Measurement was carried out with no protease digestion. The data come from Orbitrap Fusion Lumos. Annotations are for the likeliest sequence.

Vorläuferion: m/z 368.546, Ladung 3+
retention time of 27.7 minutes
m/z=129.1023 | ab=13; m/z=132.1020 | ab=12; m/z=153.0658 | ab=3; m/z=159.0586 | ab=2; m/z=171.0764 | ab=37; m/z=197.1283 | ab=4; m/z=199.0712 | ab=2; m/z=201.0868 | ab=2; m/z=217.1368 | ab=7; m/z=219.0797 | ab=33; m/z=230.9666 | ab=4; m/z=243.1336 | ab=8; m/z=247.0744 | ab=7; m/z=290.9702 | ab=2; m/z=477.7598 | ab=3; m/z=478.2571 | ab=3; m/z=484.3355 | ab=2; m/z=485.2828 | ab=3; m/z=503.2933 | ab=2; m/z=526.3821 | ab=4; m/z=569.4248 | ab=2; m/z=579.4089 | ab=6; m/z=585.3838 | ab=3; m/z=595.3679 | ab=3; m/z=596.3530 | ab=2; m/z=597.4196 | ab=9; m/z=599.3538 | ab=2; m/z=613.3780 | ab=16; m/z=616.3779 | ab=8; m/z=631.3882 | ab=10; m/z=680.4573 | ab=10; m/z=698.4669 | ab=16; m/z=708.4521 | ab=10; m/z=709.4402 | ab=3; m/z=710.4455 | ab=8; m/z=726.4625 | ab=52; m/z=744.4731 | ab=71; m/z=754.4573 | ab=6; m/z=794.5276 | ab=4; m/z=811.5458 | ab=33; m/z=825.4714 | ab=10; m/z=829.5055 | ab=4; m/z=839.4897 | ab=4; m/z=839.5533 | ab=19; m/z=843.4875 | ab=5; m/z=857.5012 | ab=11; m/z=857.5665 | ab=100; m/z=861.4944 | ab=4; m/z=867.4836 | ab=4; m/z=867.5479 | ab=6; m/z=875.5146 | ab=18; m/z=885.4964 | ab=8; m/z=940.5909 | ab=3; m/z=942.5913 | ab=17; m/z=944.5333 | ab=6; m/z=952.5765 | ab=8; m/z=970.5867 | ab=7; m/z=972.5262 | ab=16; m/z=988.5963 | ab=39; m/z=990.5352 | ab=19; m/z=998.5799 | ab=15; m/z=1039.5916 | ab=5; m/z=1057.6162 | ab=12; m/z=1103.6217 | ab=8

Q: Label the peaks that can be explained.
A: 132.1020 (y1) | 616.3779 (y5) | 744.4731 (y6) | 988.5963 (y8) | 247.0744 (b2) | 843.4875 (b7) | 972.5262 (b8) | 243.1336 (y2-H2O) | 599.3538 (y5-NH3) | 726.4625 (y6-H2O) | 839.5533 (y7-H2O) | 970.5867 (y8-H2O) | 825.4714 (b7-H2O) | 477.7598 (b8-H2O^2) | 478.2571 (b8-NH3^2) | 219.0797 (a2) | 944.5333 (a8) | 1103.6217 (parent) | 201.0868 (int. AE) | 484.3355 (int. KRKA) | 485.2828 (int. RKAE) | 526.3821 (int. LKRK)

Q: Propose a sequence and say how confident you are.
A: DMLKRKAEL - almost certain, 98%

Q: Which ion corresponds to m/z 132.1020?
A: m/z 132.1020 is assigned as y1, that is, the last residue (L), charge 1+.

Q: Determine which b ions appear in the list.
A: b2, b7 and b8.